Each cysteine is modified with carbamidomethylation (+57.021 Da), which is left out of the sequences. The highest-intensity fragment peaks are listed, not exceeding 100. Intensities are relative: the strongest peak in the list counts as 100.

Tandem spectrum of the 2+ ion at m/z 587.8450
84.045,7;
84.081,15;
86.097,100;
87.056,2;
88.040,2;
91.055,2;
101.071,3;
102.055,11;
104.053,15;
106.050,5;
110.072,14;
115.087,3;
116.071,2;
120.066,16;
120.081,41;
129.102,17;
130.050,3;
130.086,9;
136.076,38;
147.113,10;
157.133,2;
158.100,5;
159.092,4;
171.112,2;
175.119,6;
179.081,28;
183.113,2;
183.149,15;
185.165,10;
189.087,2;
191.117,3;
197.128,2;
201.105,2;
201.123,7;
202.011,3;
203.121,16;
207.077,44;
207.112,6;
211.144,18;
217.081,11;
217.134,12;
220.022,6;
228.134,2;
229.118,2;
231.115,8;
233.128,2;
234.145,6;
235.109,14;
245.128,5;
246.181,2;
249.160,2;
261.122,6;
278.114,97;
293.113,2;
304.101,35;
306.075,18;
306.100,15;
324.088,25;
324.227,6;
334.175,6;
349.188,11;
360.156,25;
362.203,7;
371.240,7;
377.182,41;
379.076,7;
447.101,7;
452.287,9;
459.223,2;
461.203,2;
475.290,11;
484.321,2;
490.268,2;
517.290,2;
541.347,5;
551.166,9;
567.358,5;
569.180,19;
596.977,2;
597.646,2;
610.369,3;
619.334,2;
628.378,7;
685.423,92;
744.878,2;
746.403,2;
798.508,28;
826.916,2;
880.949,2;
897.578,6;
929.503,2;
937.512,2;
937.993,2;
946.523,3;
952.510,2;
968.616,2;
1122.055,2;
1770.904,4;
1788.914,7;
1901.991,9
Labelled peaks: 147.11 -> y(1) +K; 234.15 -> y(2) +S; 362.20 -> y(3) +Q; 475.29 -> y(4) +L; 685.42 -> y(6) +PL; 798.51 -> y(7) +L; 897.58 -> y(8) +V; 968.62 -> y(9) +A; 207.08 -> b(1) +(carb)-Y; 278.11 -> b(2) +A; 377.18 -> b(3) +V; 490.27 -> b(4) +L; 129.10 -> y(1)-H2O; 130.09 -> y(1)-NH3; 179.08 -> a(1); 349.19 -> a(3); 171.11 -> int. AV; 183.15 -> int. LP-CO; 211.14 -> int. LP; 324.23 -> int. LPL; 452.29 -> int. PLLQ; 84.05 -> imm. Q-NH3; 84.08 -> imm. K-NH3; 86.10 -> imm. L/I; 101.07 -> imm. Q; 136.08 -> imm. Y
Best match: (carb)-YAVLPLLQSK (prob. 90%)
Elemental formula: C55H91N13O15 | Mass error: -0.3 ppm | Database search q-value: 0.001 | Source protein: Aspartate--tRNA ligase, cytoplasmic (NEMVEDRAFT_v1g205625, A7S265) | Precursor neutral mass: 1173.675 Da | Order not fixed by the main ion series: P5-L6

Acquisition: Sample source (organism): Nematostella vectensis. The digestion used trypsin. Analysis was carried out on Q Exactive. Fragments with a clear isotope pattern were recalculated as singly charged ions.